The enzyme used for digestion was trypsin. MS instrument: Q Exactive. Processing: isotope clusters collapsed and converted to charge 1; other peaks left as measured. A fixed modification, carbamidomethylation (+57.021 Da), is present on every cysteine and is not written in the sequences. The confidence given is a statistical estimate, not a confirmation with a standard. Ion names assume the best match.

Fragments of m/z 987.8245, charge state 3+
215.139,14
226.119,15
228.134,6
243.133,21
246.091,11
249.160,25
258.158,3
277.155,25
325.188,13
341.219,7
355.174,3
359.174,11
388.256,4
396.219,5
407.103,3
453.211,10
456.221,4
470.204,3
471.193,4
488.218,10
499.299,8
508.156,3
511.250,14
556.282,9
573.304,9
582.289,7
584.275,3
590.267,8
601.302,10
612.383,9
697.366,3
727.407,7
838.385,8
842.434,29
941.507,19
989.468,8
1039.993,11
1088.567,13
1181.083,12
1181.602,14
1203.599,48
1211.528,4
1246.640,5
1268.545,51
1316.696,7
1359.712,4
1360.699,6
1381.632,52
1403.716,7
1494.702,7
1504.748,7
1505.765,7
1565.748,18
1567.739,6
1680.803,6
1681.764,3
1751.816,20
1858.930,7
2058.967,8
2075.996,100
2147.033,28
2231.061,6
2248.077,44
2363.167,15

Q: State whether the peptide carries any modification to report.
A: No, nothing to report.

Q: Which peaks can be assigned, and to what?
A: 2076.00 [y18] | 1381.63 [y11] | 1268.55 [y10] | 2248.08 [y20] | 2147.03 [y19] | 243.13 [b2] | 1751.82 [y15] | 1565.75 [y13] | 226.12 [int(PQ)] | 511.25 [int(PQVAD)] | 215.14 [a2] | 325.19 [int(PQV)] | 1181.08 [y21 2+] | 359.17 [int(MNL)] | 246.09 [int(MN)] | 488.22 [b4] | 601.30 [b5] | 453.21 [y3] | 573.30 [a5] | 590.27 [y4] | 2058.97 [y18-NH3] | 838.39 [y6] | 1494.70 [y12] | 341.22 [int(NLL)] | 582.29 [int(PQVADA)] | 2231.06 [y20-NH3] | 228.13 [int(NL)] | 1211.53 [y9] | 471.19 [b4-NH3] | 584.28 [b5-NH3] | 697.37 [b6-NH3] | 470.20 [b4-H2O]

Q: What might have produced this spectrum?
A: LEMNLLTAPQVADAILGNQMFTHYDR
Estimated confidence: 99%

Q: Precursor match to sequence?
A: Calc. m/z 987.8248, error -0.3 ppm.

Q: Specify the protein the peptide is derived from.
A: Clathrin heavy chain (NEMVEDRAFT_v1g163153, A7RVC0), residues 586 to 611.

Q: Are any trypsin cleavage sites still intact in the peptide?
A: There are none.

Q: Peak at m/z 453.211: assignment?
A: At m/z 453.211: y3, corresponding to the last 3 residues (YDR), charge 1+.